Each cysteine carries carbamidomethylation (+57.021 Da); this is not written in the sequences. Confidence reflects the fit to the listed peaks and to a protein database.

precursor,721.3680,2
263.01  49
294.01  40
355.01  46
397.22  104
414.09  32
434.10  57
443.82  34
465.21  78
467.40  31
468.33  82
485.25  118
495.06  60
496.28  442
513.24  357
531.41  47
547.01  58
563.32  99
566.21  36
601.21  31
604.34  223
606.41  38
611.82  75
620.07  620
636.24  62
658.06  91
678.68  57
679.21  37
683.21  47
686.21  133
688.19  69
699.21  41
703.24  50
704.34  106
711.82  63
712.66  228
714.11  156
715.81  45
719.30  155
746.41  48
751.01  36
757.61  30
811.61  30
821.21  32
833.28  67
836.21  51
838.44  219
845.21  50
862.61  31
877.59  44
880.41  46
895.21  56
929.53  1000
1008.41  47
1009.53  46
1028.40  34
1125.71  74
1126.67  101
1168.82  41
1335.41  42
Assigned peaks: y3 +CVR = 434.10 | y5 +GL = 604.34 | y6 +D = 719.30 | y8 +PI = 929.53 | y10 +PV = 1125.71 | y10 2+ = 563.32 | y11 2+ +N = 620.07 | b4 = 414.09 | b5 +V = 513.24 | b8 +PID = 838.44 | b10 +GL = 1008.41 | b4-NH3 = 397.22 | b5-NH3 = 496.28 | a5 = 485.25 | parent-H2O 2+ = 712.66
Possible peptides:
1. SDNPVPIDGLCVR (very high)
Monoisotopic mass: 1440.7031 Da; Error: +12.7 ppm; Source protein: Aspartate-semialdehyde dehydrogenase (asd, A0A975BGJ0)

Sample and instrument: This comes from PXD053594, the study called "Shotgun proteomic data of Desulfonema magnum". The sample analysed here came from Desulfonema magnum str. Montpellier. Sample conditions: material: cells; medium: benzoate; extract: whole-cell lysate, in-solution tryptic digest (shotgun). Proteins were subjected to digestion with trypsin. Analysis was carried out on Bruker Daltonics amaZon series. The fragment scans are low resolution (about ±0.5 m/z).